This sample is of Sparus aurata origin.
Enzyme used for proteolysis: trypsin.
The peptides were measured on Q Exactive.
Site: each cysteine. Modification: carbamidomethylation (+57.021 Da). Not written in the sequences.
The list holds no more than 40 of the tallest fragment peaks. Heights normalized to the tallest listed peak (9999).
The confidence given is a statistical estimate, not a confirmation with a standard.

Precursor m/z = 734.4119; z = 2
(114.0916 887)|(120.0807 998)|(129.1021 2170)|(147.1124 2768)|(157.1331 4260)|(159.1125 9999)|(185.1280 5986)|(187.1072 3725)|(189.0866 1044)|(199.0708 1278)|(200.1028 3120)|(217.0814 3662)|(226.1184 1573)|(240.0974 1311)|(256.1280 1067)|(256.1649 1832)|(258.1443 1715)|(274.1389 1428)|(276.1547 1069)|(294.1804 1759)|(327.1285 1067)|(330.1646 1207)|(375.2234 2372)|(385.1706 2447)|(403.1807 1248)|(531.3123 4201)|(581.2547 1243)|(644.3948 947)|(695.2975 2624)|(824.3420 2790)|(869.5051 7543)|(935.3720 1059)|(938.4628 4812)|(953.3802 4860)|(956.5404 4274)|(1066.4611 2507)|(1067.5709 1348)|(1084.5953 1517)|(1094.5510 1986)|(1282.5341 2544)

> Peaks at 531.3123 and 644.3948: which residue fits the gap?
The two peaks differ by 113.0825; this matches leucine or isoleucine (L/I), residue mass 113.0841.

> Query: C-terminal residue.
Lysine (K).

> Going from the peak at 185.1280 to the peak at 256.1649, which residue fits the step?
The gap equals 71.0369 and corresponds to alanine (A), which has a residue mass of 71.0371.

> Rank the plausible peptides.
ALAQQSPQIGVVEK
Probability: 0.99

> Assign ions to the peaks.
y1-H2O (129.1021); y1 (147.1124); a2 (157.1331); b2 (185.1280); b3 (256.1649); y2-H2O (258.1443); y2 (276.1547); y3 (375.2234); y5 (531.3123); y6 (644.3948); y8 (869.5051); y9 (956.5404); y10-NH3 (1067.5709); y10 (1084.5953)
Further peaks fit a co-eluting peptide: SVSEIEENGDDFK, 2+, precursor 734.83. Ions: b2 (187.1072); b3 (274.1389); y2 (294.1804); b4 (403.1807); y5 (581.2547); y6 (695.2975); y7 (824.3420); y8 (953.3802); y9 (1066.4611); y11 (1282.5341)